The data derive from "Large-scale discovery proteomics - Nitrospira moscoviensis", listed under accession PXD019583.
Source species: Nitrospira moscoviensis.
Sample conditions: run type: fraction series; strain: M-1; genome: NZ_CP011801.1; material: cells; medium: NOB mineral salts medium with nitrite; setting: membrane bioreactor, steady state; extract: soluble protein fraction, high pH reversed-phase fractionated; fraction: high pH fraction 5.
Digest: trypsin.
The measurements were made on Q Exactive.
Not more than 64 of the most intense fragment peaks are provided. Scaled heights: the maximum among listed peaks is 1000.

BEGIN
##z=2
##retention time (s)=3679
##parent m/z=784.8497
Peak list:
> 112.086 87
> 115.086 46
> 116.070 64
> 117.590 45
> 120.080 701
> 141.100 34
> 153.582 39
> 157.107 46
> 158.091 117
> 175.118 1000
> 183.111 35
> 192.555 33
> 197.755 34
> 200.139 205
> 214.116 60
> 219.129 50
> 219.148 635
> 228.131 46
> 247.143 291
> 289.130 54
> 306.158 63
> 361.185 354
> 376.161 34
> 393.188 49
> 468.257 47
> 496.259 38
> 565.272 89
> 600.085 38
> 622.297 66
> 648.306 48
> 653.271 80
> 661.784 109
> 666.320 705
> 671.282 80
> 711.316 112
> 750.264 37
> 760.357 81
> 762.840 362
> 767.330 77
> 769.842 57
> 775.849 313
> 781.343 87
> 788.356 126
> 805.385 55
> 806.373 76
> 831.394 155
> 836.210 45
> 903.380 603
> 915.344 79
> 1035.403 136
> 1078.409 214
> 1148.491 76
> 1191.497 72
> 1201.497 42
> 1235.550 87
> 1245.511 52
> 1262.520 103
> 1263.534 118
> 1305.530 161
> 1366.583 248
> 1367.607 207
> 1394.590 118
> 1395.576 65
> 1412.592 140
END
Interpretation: FVNIYEDTATSMR with a sodium ion in place of a proton (+21.982 Da); the site is not settled (prob. 0.90)
Interpreted peaks: 175.12 is y1, 666.32 is y6, 120.08 is F immonium, 219.15 is a2, 903.38 is b7, 361.19 is b3, 775.85 is prec-H2O(2+), 247.14 is b2, 1366.58 is a12, 1078.41 is y9-NH3, 200.14 is int NI-CO, 1305.53 is y11-NH3, 788.36 is b6, 1263.53 is b11, 1394.59 is b12, 158.09 is y1-NH3, 711.32 is y12(2+), 661.78 is y11(2+), 565.27 is y5, 112.09 is R-NH3 immonium, 1235.55 is a11, 781.34 is y7, 760.36 is a6, 653.27 is y11-NH3(2+), 915.34 is y8-NH3, 1191.50 is y10-NH3, 306.16 is y2, 214.12 is int VN, 289.13 is y2-NH3, 393.19 is y3, 648.31 is y6-H2O, 157.11 is y1-H2O, 228.13 is int NI, 376.16 is y3-NH3